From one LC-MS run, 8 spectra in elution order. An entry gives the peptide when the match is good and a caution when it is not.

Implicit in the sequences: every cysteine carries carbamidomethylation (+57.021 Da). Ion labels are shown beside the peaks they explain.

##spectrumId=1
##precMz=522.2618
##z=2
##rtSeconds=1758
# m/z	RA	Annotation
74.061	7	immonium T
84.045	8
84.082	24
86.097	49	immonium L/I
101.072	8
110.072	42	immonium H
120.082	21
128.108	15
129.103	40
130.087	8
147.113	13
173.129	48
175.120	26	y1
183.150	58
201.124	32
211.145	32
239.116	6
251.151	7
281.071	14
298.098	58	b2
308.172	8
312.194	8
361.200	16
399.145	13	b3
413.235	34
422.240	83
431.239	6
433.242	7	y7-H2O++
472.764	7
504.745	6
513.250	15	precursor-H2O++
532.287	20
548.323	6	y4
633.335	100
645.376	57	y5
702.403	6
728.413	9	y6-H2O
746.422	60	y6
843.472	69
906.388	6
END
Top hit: CHTPPLYR (prob. 0.75)

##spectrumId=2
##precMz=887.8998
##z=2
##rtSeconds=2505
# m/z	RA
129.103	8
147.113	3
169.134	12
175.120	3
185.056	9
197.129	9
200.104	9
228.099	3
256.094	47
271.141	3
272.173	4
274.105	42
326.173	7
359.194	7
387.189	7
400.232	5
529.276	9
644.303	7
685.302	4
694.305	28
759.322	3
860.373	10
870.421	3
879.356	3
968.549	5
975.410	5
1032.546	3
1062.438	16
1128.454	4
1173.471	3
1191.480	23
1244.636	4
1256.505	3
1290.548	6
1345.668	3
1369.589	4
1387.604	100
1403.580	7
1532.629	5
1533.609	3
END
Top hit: unassigned

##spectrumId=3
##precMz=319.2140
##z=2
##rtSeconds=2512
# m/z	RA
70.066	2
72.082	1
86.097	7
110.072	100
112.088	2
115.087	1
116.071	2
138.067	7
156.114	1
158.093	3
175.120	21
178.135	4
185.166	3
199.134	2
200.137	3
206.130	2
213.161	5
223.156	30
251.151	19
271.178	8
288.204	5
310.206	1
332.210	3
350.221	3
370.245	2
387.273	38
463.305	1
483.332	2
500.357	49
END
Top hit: unassigned

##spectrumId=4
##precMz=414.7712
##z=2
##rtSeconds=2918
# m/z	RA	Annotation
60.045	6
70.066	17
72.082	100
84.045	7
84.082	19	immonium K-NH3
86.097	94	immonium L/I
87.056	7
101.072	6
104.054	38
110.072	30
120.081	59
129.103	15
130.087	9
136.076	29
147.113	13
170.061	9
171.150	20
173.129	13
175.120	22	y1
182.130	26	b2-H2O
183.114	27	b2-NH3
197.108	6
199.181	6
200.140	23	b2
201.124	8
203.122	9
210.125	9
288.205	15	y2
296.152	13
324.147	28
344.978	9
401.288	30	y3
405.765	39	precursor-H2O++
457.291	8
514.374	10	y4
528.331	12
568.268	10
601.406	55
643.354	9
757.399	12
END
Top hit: AKDLILR (prob. 0.70)
Another precursor seems to contribute: HWPFMVVNDAGRPK, charge 4, m/z 414.22; its peaks: y1 147.11, b2 324.15, y4 457.29, y5 528.33, b4 568.27, y6 643.35, y7 757.40

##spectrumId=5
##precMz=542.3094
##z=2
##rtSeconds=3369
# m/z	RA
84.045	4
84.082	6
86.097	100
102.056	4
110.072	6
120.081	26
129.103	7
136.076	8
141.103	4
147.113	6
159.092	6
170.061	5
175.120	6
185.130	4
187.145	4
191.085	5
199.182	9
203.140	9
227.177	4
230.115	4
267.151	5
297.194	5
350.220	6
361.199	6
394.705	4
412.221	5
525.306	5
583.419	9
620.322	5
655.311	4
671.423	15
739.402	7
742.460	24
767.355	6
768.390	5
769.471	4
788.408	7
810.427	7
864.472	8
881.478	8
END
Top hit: no peptide assigned

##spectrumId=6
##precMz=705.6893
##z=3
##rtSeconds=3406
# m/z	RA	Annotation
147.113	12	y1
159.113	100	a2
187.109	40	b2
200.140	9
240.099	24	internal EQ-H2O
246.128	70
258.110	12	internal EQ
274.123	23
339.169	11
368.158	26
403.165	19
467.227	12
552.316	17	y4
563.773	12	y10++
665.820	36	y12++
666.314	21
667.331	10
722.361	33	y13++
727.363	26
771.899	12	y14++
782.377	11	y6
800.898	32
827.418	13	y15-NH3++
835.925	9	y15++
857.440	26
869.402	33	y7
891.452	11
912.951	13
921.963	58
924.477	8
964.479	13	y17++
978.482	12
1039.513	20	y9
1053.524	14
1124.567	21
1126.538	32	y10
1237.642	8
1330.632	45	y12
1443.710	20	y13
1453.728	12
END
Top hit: SVEQQVIGFSGLSDDKNYK via the M+1 peak (prob. 0.90)
Order not fixed by the main ion series: S1-V2, E3-Q4, G8-F9, G11-L12, K16-Y18
Another precursor seems to contribute: CLELFSELAEDKENYKK, charge 3, m/z 706.02; its peaks: b2 274.12, b3 403.17, y7 924.48, y8 1053.52, y9 1124.57, y10 1237.64, y12 1453.73

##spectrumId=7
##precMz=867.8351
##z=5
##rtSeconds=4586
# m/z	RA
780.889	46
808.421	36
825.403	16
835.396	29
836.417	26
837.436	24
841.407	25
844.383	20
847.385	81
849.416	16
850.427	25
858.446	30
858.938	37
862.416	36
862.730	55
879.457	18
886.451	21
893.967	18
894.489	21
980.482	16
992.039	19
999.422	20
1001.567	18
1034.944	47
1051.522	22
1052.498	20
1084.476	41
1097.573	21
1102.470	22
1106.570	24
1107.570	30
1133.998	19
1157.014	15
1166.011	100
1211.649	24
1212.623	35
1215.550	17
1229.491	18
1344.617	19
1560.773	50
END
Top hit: no confident match

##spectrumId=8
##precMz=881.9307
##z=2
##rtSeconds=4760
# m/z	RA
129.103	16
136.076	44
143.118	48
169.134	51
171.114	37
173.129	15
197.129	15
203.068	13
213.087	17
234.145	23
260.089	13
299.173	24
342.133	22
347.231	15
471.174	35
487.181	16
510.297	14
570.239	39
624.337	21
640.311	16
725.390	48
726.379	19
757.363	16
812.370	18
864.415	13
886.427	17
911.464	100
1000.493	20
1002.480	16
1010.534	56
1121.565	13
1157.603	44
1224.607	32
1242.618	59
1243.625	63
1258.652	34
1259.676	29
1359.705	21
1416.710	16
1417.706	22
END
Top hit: no confident match

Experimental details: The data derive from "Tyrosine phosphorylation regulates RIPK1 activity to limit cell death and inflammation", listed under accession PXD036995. The analysed material came from Homo sapiens. The study asks how tyrosine phosphorylation of RIPK1 regulates TNF-induced cell death and inflammation. For the proteomics part, Flag-tagged human RIPK1 was overexpressed in HEK293T cells and immunoprecipitated to identify associated proteins, including candidate kinases, by LC-MS/MS of excised gel bands. Sample details: strain: HEK293T; material: cells; genotype: overexpression of Flag-tagged human RIPK1; treatment: anti-Flag pull-down of Flag-RIPK1; extract: anti-Flag immunoprecipitate, in-gel tryptic digest. Digest: trypsin. Setup: Orbitrap Fusion, HCD.